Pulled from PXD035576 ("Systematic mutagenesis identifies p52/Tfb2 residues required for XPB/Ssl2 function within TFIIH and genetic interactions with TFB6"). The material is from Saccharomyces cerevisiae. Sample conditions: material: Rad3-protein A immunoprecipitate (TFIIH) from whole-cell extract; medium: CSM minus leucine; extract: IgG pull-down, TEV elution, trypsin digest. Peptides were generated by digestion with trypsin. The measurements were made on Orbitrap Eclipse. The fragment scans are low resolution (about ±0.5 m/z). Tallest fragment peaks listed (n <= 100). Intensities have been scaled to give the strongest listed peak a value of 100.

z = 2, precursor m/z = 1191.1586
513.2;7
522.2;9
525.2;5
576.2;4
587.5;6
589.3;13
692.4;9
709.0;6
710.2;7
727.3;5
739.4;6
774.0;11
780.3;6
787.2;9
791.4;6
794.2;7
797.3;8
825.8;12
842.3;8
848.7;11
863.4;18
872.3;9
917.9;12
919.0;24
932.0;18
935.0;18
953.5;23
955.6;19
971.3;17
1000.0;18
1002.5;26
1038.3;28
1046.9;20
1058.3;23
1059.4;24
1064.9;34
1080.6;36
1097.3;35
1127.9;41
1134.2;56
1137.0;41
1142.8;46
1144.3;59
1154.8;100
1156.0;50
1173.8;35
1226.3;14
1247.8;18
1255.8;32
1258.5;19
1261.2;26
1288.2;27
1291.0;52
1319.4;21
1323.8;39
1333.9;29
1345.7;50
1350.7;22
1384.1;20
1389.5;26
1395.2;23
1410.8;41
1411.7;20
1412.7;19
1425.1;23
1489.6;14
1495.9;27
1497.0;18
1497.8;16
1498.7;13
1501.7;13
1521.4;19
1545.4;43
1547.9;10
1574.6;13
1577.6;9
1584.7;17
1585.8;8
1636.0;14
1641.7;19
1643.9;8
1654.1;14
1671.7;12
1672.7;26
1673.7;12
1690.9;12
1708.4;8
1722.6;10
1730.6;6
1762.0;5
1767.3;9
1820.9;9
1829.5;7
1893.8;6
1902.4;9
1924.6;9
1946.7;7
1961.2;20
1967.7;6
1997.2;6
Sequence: SFFTNLSSSPISNLVFLLAVPK, highly likely, 90%
Mass error: -0.7 ppm; Bond coverage: 4 of 21; Taxon: Saccharomyces cerevisiae; Order not shown by the fragments: S1-L6, P10-L14, V15-K22
Peak annotations:
ion	m/z
b6-H2O	692.4
b6	710.2
b7-NH3	780.3
b7	797.3
b9-H2O	953.5
b9	971.3
y13	1410.8
y13 13C	1411.7
b14	1495.9
b14 13C	1497.0